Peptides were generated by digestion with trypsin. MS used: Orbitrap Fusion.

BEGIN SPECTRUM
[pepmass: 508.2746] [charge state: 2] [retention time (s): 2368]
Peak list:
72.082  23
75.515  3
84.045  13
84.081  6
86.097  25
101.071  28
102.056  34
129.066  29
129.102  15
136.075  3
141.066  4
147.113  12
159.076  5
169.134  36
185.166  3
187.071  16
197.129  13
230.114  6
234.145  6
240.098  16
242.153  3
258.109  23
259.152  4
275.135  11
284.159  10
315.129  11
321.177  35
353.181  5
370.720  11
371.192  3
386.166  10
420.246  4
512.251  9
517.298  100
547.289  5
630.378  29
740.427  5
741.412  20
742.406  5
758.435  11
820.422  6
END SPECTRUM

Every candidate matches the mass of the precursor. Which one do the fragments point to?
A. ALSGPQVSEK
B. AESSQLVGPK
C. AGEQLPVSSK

C, AGEQLPVSSK.

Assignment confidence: firm
Annotation: V immonium = 72.082; E-H2O immonium = 84.045; K-NH3 immonium = 84.081; L/I immonium = 86.097; a2 = 101.071; E immonium = 102.056; b2 = 129.066; y1-H2O = 129.102; y1 = 147.113; internal GE-CO = 159.076; internal PV-CO = 169.134; internal GE = 187.071; internal PV = 197.129; a3 = 230.114; y2 = 234.145; b3-H2O = 240.098; b3 = 258.109; y5^2 = 259.152; internal PVS = 284.159; internal GEQ = 315.129; y3 = 321.177; internal EQL-H2O = 353.181; y7-H2O^2 = 370.720; internal EQL = 371.192; b4 = 386.166; y4 = 420.246; y5 = 517.298; y6 = 630.378; y7-H2O = 740.427; y7-NH3 = 741.412; y7 = 758.435